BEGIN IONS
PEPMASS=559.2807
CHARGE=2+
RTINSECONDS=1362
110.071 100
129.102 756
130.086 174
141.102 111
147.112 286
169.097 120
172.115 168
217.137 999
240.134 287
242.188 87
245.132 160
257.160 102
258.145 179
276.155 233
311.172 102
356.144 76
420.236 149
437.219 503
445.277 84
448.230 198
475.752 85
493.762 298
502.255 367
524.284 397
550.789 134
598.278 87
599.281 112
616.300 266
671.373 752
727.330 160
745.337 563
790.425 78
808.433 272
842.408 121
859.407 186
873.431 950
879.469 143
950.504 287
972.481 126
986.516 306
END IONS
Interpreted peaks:
m/z 129.102: y1-H2O
m/z 130.086: y1-NH3
m/z 147.112: y1
m/z 217.137: a2
m/z 242.188: internal LK
m/z 245.132: b2
m/z 258.145: y2-H2O
m/z 276.155: y2
m/z 356.144: internal PEE
m/z 437.219: y7²⁺
m/z 493.762: y8²⁺
m/z 502.255: y4
m/z 598.278: y5-H2O
m/z 599.281: b5-NH3
m/z 727.330: y6-H2O
m/z 745.337: y6
m/z 842.408: b7
m/z 873.431: y7
m/z 986.516: y8
Proposed peptides:
#1 MLKENPEEK - 0.99
Formula: C47H80N12O17S | Monoisotopic mass: 1116.5485 Da | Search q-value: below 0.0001 | From protein: Ermin (ERMN, Q8TAM6)

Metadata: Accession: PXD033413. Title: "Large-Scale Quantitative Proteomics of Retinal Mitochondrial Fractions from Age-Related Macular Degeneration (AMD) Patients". The sample originates from Homo sapiens. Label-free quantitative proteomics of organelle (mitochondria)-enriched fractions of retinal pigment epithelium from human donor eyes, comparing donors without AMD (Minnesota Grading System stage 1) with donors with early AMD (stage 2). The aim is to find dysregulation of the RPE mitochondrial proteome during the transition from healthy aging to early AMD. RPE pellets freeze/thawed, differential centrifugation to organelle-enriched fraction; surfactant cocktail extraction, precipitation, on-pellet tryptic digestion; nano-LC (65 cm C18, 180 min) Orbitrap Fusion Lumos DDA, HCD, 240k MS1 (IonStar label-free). Sample details: material: retinal pigment epithelium, organelle-enriched fraction; clinical group: no AMD (Minnesota Grading System stage 1). The protein sample was treated with trypsin for digestion. Mass spectrometer: Orbitrap Fusion Lumos.